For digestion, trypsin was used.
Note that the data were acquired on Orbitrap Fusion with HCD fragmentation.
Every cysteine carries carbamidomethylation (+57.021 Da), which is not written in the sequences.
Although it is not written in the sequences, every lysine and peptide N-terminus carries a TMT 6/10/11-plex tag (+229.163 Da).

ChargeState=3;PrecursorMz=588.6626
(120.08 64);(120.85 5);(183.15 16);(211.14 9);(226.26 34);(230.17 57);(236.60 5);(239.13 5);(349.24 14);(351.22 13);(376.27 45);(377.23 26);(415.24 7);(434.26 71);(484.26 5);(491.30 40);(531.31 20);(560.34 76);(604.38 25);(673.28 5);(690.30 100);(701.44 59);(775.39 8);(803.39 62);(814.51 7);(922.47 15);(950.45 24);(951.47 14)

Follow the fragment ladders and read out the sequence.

From precursor m/z 588.6626 and charge 3+, the neutral mass comes to 1762.966 Da.

y fragments, read from the C-terminus, starting with one water and one proton (19.018):
y1 376.27: +357.25 = K(+229.16)
y2 491.30: +115.03 = D
y3 604.38: +113.08 = L/I
y4 701.44: +97.06 = P
y5 814.51: +113.07 = L/I
MH+ exceeds the last y ion by 949.46, corresponding to an open gap

Take a proton (1.007) as the start and read the b series from the N-terminus:
b2 415.24: +414.23 = a mass that would fit A + N, or G + Q, after taking off the terminal +229.16
b4 690.30: +275.06 = a mass that would fit C(+57.02) + D
b5 803.39: +113.09 = L/I
b6 950.45: +147.06 = F

Sequence with mass gaps: {414.23}{275.06}LFLPLDK. I and L are not distinguished.

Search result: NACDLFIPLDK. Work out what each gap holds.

414.23 = [TMT6plex]-NA (calculated 414.243)
275.06 = C[Carbamidomethyl]D (calculated 275.058)
Calculated mass 1762.969 Da; observed 1762.966 Da.

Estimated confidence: 99%
Identified fragments: 120.08 immonium F, 183.15 internal IP-CO, 211.14 internal IP, 230.17 whole tag, 351.22 y4++, 376.27 y1, 415.24 b2, 491.30 y2, 604.38 y3, 673.28 b4-NH3, 690.30 b4, 701.44 y4, 775.39 a5, 803.39 b5, 814.51 y5, 950.45 b6